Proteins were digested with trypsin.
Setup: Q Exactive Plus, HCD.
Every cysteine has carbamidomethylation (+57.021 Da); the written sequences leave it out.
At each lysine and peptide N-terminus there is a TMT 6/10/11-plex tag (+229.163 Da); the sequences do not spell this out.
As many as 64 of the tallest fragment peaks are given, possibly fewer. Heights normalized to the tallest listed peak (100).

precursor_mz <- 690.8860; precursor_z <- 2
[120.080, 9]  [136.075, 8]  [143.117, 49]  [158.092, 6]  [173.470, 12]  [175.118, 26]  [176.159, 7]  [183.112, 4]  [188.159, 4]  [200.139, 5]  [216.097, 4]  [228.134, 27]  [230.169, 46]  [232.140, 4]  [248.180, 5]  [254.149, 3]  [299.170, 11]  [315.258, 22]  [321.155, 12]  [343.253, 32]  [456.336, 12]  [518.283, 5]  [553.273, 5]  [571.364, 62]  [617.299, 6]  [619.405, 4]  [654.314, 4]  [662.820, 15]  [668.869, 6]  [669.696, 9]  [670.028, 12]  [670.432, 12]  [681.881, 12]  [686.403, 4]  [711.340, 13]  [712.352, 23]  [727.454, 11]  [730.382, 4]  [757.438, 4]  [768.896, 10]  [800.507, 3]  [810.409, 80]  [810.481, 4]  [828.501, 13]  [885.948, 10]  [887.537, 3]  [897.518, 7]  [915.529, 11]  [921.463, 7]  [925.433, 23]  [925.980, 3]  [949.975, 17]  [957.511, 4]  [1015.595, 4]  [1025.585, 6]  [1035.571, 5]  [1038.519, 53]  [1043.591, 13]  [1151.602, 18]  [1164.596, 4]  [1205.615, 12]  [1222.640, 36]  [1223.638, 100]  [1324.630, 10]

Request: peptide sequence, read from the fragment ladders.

The neutral mass of the precursor (m/z 690.8860, 2+) is 1379.757 Da.

y series, read from the C-terminus, beginning at water plus a proton (19.018):
y1 175.118: +156.100 = R
y? 553.273: +378.155 = a stretch of undetermined residues
y? 654.314: +101.041 = T
y? 711.340: +57.026 = G
y? 810.409: +99.069 = V
y? 925.433: +115.024 = D
y? 1038.519: +113.086 = L/I
Intact peptide (MH+) less the final y ion: 342.25 = L/I with the terminal +229.16

For the b series, read from the N-terminus and start from a proton (1.007):
b1 343.253: +342.246 = L/I with the terminal +229.16
b2 456.336: +113.083 = L/I
b3 571.364: +115.028 = D
b4 670.432: +99.068 = V
b5 727.454: +57.022 = G
b6 828.501: +101.047 = T
b7 915.529: +87.028 = S
b8 1043.591: +128.062 = Q
From the last b ion to the whole peptide (MH+ - H2O): 319.16 = a mass that would fit R + Y

Across the two ladders, b 1043.591 to the complement of y 175.118: 163.06 = Y

Matched to ILDVGTSQYR, 1379.761 Da calc. The masses do not tell L from I, so that choice is not read from the ladders.

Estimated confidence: 99%
Ion assignments: 136.075 imm(Y), 158.092 y1-NH3, 175.118 y1, 216.097 int(SQ), 230.169 intact tag, 315.258 a1, 321.155 y2-NH3, 343.253 b1, 456.336 b2, 553.273 y4, 571.364 b3, 654.314 y5, 670.432 b4, 681.881 prec-H2O++, 711.340 y6, 727.454 b5, 800.507 a6, 810.409 y7, 828.501 b6, 887.537 a7, 897.518 b7-H2O, 915.529 b7, 925.433 y8, 1015.595 a8, 1025.585 b8-H2O, 1038.519 y9, 1043.591 b8